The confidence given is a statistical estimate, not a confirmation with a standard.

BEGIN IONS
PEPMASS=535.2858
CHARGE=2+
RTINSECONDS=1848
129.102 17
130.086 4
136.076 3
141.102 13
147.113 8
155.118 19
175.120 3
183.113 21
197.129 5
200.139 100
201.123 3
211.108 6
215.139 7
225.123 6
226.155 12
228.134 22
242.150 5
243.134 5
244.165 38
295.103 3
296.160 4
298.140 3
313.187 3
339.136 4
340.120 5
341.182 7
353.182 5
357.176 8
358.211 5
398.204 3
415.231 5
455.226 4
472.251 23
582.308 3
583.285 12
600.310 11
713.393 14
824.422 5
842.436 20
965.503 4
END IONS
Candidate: NIELQGGNPK, probability 0.99
Mods: none; Formula: C45H76N14O16; Calculated monoisotopic mass: 1068.5564 Da; Precursor mass error: +0.6 ppm; Explained intensity: 77%; Cleavages seen: 8 of 9; From protein: thymidine phosphorylase (pdp, Q73KM6); Taxon: Treponema denticola; Measured neutral mass: 1068.557 Da
Explained peaks: 129.102 (y1-18); 130.086 (y1-17); 147.113 (y1); 200.139 (a2); 211.108 (b2-17); 215.139 (internal IE-28); 225.123 (internal IE-18); 226.155 (y2-18); 228.134 (b2); 242.150 (internal LQ); 243.134 (internal IE); 244.165 (y2); 341.182 (y3-17); 357.176 (b3); 358.211 (y3); 398.204 (y4-17); 415.231 (y4); 455.226 (y5-17); 472.251 (y5); 583.285 (y6-17); 600.310 (y6); 713.393 (y7); 824.422 (y8-18); 842.436 (y8)

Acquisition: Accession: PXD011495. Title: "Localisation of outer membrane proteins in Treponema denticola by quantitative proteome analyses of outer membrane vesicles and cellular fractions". Sample from Treponema denticola ATCC 35405. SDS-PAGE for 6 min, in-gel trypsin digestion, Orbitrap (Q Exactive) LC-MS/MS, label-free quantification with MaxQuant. Sample details: strain: ATCC 35405. Digest: trypsin. MS/MS acquired on Q Exactive.